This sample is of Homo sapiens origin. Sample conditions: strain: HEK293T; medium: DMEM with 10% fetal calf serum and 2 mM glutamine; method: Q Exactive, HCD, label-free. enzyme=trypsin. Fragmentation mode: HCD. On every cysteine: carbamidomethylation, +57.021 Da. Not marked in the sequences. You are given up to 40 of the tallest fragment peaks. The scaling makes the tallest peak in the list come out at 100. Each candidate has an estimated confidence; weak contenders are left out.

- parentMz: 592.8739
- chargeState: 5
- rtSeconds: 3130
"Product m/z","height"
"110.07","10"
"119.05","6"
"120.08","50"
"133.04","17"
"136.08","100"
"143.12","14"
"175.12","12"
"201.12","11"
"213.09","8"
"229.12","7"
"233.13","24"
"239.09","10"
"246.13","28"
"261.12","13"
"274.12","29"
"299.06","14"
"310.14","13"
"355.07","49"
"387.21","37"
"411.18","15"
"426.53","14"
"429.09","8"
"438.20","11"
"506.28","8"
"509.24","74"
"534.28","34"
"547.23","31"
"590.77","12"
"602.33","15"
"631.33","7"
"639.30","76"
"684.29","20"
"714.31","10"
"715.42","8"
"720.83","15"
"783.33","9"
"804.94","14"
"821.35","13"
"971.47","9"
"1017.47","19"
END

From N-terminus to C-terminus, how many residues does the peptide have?
23 amino acid residues.

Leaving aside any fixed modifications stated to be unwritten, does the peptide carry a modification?
No.

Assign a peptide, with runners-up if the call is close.
CILFPPDQFECLYPYPVHHPCDR (almost certain, 99%)

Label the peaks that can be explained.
{"y1": 175.12, "y4": 547.23, "y5": 684.29, "y6": 821.35, "y6++": 411.18, "y8": 1017.47, "y8++": 509.24, "y9++": 590.77, "y10++": 639.30, "y10+++": 426.53, "y11++": 720.83, "b2": 274.12, "b3": 387.21, "b4": 534.28, "b5": 631.33, "b8": 971.47, "a1": 133.04, "a2": 246.13, "a4": 506.28, "internal PD": 213.09, "internal YP-CO": 233.13, "internal YP": 261.12, "internal PPD": 310.14, "internal PPDQ": 438.20, "internal PPDQFE": 714.31, "Imm-H": 110.07, "Imm-F": 120.08, "Imm-Y": 136.08}

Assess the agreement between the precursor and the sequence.
The calculated m/z equals 592.8722; accordingly, the error equals +2.9 ppm.

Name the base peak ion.
For m/z 136.08, the assignment is Imm-Y: the immonium ion of tyrosine.

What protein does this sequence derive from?
Hypoxia-inducible factor 1-alpha inhibitor (HIF1AN, Q9NWT6), residues 216 to 238.

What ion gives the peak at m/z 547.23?
The identity of the m/z 547.23 peak is y4: the last 4 residues (PCDR), charge 1+.